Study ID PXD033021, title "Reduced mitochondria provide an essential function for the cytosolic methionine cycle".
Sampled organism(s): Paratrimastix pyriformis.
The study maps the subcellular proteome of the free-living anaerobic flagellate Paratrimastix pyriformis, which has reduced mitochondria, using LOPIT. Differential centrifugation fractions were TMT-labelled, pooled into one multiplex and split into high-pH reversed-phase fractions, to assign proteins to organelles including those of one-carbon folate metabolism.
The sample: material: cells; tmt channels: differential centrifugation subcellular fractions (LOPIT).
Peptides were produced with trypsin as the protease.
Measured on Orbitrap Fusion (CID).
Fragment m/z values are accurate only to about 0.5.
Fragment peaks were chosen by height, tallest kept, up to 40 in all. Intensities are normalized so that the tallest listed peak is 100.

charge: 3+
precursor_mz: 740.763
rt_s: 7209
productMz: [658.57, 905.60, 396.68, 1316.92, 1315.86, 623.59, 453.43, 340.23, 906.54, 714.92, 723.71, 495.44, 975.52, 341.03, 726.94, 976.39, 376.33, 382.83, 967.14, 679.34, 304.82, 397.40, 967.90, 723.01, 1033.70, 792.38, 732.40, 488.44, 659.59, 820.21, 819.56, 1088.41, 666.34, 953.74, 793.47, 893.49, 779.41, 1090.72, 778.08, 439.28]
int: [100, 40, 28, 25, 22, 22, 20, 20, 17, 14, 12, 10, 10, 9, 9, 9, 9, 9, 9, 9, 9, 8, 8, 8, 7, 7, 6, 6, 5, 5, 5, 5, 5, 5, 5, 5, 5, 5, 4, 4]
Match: [+229.1629]-QHIAIIPQDPVLFSGSLR
Match confidence: 0.99
Chemical formula: C99[13C]4H167N26[15N]O27
Calculated monoisotopic mass: 2219.2629 Da
Intensity explained: 69%
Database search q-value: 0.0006
Precursor neutral mass: 2219.267 Da
Residues the ladder does not order: Q1-H2, P7-Q8, P10-V11, F13-S16, L17-R18
Labelled peaks:
304.82 → b3^2
340.23 → b4^2
396.68 → b5^2
453.43 → b6^2
488.44 → y9^2
495.44 → b2
623.59 → b9^2
658.57 → y12^2
666.34 → y6
679.34 → b4
714.92 → y13^2
778.08 → b12^2
779.41 → y7
792.38 → b5
905.60 → b6
906.54 → b6 iso1
967.14 → b16^2
975.52 → y9
1090.72 → y10
1315.86 → y12